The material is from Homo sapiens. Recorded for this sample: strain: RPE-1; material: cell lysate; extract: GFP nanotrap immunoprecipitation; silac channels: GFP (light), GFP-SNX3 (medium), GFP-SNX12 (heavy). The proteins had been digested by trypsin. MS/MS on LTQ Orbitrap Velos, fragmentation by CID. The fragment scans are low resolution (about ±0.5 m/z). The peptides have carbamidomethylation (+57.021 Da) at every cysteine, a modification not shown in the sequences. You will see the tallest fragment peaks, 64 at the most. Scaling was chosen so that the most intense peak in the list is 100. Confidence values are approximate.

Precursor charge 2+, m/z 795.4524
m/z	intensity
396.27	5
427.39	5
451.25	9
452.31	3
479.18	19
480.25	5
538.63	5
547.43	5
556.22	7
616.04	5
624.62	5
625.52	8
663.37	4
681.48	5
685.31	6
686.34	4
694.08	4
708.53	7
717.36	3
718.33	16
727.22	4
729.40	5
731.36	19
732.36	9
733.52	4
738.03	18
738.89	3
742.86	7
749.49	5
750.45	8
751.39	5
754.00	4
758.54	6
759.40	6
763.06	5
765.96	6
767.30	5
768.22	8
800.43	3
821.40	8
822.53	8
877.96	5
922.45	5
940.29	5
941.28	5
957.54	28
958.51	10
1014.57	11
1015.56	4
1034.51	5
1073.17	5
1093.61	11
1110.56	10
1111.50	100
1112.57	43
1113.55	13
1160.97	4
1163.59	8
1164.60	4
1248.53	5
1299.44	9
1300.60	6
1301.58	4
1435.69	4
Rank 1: DLLHPSLEEEK[+8.0142]K[+8.0142]K[+8.0142]
Probability: 99%
Calculated monoisotopic mass: 1588.8887 Da
From protein: Ribosomal protein eS27-like (RPS27L, Q71UM5)
Position in protein: 6-18
Protein's organism: Homo sapiens
Measured neutral mass: 1588.890 Da
Marked peaks: 427.39: y(3); 451.25: a(4); 479.18: b(4); 480.25: b(4) iso1; 663.37: b(6); 681.48: y(11)²⁺; 685.31: y(5); 718.33: b(12)²⁺; 738.03: y(12)²⁺; 1014.57: y(8); 1015.56: y(8) iso1; 1034.51: b(9); 1093.61: y(9)-H2O; 1111.50: y(9); 1112.57: y(9) iso1; 1163.59: b(10); 1164.60: b(10) iso1; 1248.53: y(10); 1299.44: b(11); 1300.60: b(11) iso1; 1435.69: b(12)